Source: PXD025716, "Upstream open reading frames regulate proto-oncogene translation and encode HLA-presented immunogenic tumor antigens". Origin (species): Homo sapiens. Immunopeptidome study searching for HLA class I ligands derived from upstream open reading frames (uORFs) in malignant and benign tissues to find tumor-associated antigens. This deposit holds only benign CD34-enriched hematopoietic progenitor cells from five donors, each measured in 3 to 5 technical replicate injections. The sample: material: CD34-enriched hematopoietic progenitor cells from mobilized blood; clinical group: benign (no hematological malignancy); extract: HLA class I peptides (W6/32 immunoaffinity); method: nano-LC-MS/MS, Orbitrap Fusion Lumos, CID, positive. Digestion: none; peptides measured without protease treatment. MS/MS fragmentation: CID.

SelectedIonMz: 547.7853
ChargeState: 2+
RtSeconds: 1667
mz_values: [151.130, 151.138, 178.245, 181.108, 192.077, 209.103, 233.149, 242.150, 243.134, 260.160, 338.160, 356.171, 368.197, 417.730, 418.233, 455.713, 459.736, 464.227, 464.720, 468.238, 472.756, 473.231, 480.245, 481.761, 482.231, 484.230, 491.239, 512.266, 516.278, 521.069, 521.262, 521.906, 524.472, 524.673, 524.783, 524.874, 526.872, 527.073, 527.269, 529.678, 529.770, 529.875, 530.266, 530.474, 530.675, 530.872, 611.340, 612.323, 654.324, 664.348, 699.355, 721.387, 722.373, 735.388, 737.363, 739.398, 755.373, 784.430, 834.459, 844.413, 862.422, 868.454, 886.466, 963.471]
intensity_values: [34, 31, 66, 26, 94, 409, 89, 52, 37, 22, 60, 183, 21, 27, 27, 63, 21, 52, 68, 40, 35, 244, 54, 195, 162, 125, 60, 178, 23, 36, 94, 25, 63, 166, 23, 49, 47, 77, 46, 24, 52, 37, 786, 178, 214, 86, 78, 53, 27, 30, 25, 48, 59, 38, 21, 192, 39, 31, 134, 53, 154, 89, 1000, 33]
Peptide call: AHFQKSYTL (confidence 99%)
Modified residues: none
Elemental formula: C51H75N13O14
Error: +0.4 ppm
Cleavages seen: 8 of 8
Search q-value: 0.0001
Protein match: Intraflagellar transport protein 27 homolog (IFT27, Q9BW83)
Organism: Homo sapiens
Precursor neutral mass: 1093.556 Da
Stretches of unproven order: none
Fragment assignments: 233.149 = y2+ +TL | 611.340 = y5+ +KSY | 739.398 = y6+ +Q | 886.466 = y7+ +F | 512.266 = y8++ +H | 209.103 = b2+ +AH | 356.171 = b3+ +F | 484.230 = b4+ +Q | 612.323 = b5+ +K | 699.355 = b6+ +S | 862.422 = b7+ +Y | 963.471 = b8+ +T | 721.387 = y6-H2O+ | 722.373 = y6-NH3+ | 868.454 = y7-H2O+ | 338.160 = b3-H2O+ | 844.413 = b7-H2O+ | 473.231 = b8-H2O++ | 181.108 = a2+ | 480.245 = KSYT internal